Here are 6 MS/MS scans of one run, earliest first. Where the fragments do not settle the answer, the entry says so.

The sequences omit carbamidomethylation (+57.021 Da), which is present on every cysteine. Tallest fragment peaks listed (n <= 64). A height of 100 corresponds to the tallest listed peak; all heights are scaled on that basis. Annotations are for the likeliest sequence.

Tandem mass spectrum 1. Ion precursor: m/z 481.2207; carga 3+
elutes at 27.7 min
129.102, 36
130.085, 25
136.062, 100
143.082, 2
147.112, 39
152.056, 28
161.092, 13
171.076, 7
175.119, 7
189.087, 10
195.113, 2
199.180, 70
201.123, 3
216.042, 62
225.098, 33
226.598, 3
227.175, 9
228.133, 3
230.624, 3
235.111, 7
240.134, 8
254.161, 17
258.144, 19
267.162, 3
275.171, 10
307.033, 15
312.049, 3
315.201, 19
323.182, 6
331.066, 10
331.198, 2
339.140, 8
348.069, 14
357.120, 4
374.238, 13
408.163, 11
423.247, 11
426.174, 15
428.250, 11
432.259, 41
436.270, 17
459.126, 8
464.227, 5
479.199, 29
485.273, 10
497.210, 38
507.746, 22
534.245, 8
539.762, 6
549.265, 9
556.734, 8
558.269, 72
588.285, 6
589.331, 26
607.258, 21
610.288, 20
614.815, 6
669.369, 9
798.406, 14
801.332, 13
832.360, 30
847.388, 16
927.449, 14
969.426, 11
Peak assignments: 147.112 [y1] | 275.171 [y2] | 374.238 [y3] | 589.331 [y5] | 832.360 [y6] | 225.098 [b2] | 339.140 [b3] | 426.174 [b4] | 497.210 [b5] | 610.288 [b6] | 129.102 [y1-18] | 130.085 [y1-17] | 258.144 [y2-17] | 485.273 [y4-17] | 464.227 [y7-18(2+)] | 408.163 [b4-18] | 479.199 [b5-18] | 459.126 [internal Y[Phospho]SQ] | 216.042 [imm. Y(ph)]
Top candidate: SHNSALY[Phospho]SQVQK, 99%
Share of listed intensity explained: 39%
Observed mass: 1440.640 Da

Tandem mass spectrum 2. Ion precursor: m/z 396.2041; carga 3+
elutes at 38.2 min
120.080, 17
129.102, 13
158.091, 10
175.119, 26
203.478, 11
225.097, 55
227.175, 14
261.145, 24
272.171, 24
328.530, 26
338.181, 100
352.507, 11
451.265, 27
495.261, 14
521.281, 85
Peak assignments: 175.119 [y1] | 272.171 [y2] | 225.097 [b2] | 338.181 [b3] | 451.265 [b4] | 158.091 [y1-17] | 227.175 [internal LI]
Top candidate: SHLIVTS[Phospho]PPR, 80% / SHLIVT[Phospho]SPPR, 20%
The doubt is over which residue is modified.
Observed mass: 1185.590 Da

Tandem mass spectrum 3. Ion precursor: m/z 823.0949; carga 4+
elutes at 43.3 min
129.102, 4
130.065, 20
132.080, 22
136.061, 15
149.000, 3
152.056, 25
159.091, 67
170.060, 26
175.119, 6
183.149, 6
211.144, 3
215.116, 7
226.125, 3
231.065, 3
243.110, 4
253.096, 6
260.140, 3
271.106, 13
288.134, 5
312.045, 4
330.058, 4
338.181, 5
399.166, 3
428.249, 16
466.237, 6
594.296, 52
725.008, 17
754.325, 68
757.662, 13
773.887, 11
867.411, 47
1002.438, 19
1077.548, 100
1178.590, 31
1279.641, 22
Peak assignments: 175.119 [y1] | 338.181 [y2] | 466.237 [y3] | 594.296 [y5] | 754.325 [y6] | 867.411 [y7] | 1077.548 [y9] | 1178.590 [y10] | 1279.641 [y11] | 288.134 [b2] | 399.166 [b3-18] | 260.140 [a2] | 183.149 [internal PI-28] | 211.144 [internal PI] | 159.091 [imm. W]
Top candidate: WTEGQSNHSTGYES[Phospho]DNHTTPILCGAQYR, 30% / WTEGQSNHS[Phospho]TGYESDNHTTPILCGAQYR, 25% / WTEGQS[Phospho]NHSTGYESDNHTTPILCGAQYR, 20% / WTEGQSNHST[Phospho]GYESDNHTTPILCGAQYR, 10% / something unlisted, 15%
The doubt is over which residue is modified.
Observed mass: 3288.350 Da

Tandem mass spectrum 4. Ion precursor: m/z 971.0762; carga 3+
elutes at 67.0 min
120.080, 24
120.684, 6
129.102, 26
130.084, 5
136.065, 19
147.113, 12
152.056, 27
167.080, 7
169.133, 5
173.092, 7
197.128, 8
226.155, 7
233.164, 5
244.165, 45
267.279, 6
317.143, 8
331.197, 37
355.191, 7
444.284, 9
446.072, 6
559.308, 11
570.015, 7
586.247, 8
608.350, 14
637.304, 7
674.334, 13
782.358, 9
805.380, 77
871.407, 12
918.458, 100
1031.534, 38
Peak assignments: 147.113 [y1] | 244.165 [y2] | 331.197 [y3] | 444.284 [y4] | 559.308 [y5] | 674.334 [y6] | 805.380 [y7] | 918.458 [y8] | 1031.534 [y9] | 317.143 [b4] | 129.102 [y1-18] | 130.084 [y1-17] | 226.155 [y2-18] | 586.247 [b7-98] | 782.358 [b9-98] | 169.133 [internal PV-28] | 173.092 [internal AT] | 197.128 [internal PV] | 120.080 [imm. F]
Top candidate: GSATAES[Phospho]PVACSNSCSSFILMDDLSPK, 35% / GSATAESPVACSNSCS[Phospho]SFILMDDLSPK, 20% / GSATAESPVACSNS[Phospho]CSSFILMDDLSPK, 10% / GSATAESPVACSNSCSS[Phospho]FILMDDLSPK, 10% / something unlisted, 25%
The doubt is over which residue is modified.
Observed mass: 2910.207 Da

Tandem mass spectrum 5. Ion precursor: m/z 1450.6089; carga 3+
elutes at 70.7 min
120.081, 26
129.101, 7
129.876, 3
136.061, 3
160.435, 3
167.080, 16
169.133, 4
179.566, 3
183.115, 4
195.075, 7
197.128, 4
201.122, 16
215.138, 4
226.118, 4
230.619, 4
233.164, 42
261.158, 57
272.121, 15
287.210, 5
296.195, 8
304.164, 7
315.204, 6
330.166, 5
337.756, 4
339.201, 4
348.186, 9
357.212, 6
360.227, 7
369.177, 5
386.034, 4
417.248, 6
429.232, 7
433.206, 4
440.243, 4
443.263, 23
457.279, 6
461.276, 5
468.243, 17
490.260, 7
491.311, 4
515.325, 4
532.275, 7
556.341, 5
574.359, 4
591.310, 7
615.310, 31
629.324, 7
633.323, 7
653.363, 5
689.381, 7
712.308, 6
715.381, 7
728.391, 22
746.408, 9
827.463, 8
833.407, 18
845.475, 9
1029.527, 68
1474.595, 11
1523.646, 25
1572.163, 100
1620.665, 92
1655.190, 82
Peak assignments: 348.186 [y3] | 490.260 [y5] | 591.310 [y6] | 833.407 [y8] | 1029.527 [y10] | 261.158 [b2] | 360.227 [b3] | 461.276 [b4] | 574.359 [b5] | 689.381 [b6] | 746.408 [b7] | 845.475 [b8] | 129.101 [y1-18] | 1523.646 [y27-98(2+)] | 1572.163 [y28-98(2+)] | 443.263 [b4-18] | 556.341 [b5-18] | 728.391 [b7-18] | 827.463 [b8-18] | 233.164 [a2] | 169.133 [internal VP-28] | 197.128 [internal VP] | 201.122 [internal VT] | 215.138 [internal TL] | 272.121 [internal DGV] | 330.166 [internal TLD] | 369.177 [internal DGVP] | 429.232 [internal VTLD] | 120.081 [imm. F]
Top candidate: FIVTLDGVPS[Phospho]PPGYMS[Phospho]DQEEDMCFEGMKPVNQTAASNK, 85% / FIVTLDGVPS[Phospho]PPGY[Phospho]MSDQEEDMCFEGMKPVNQTAASNK, 5%
The doubt is over which residue is modified.
Share of listed intensity explained: 57%
Observed mass: 4348.805 Da

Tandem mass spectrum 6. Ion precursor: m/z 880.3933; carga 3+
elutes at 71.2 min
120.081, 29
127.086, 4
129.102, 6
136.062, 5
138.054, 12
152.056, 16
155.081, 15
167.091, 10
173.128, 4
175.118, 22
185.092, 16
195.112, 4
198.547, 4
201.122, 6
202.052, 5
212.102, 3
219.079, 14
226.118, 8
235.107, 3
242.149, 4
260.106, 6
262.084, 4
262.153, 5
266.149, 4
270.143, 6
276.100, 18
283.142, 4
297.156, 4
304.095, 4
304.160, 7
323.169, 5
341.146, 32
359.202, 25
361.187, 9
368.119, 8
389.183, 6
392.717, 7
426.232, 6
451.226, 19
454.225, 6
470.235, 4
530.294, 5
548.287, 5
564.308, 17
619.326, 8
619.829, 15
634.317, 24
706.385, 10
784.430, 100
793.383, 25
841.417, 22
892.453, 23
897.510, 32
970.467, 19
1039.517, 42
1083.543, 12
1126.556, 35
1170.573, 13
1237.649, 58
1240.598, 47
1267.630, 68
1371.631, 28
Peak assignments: 175.118 [y1] | 304.160 [y2] | 841.417 [y6] | 970.467 [y7] | 1083.543 [y8] | 1170.573 [y9] | 1267.630 [y10] | 634.317 [y10(2+)] | 120.081 [imm. F]
Top candidate: QNS[Phospho]GNSISLDFEPSIEYQFVER, 35% / QNSGNS[Phospho]ISLDFEPSIEYQFVER, 35% / QNSGNSIS[Phospho]LDFEPSIEYQFVER, 15%
The doubt is over which residue is modified.
Observed mass: 2638.158 Da

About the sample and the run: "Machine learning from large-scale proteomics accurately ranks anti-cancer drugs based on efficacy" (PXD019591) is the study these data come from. Material from Homo sapiens was analysed. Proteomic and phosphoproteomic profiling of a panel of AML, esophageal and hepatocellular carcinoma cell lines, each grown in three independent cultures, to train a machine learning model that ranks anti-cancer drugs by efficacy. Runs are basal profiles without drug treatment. Sample conditions: material: cancer cell line. Digestion was done with trypsin. Instrument of acquisition: Q Exactive Plus.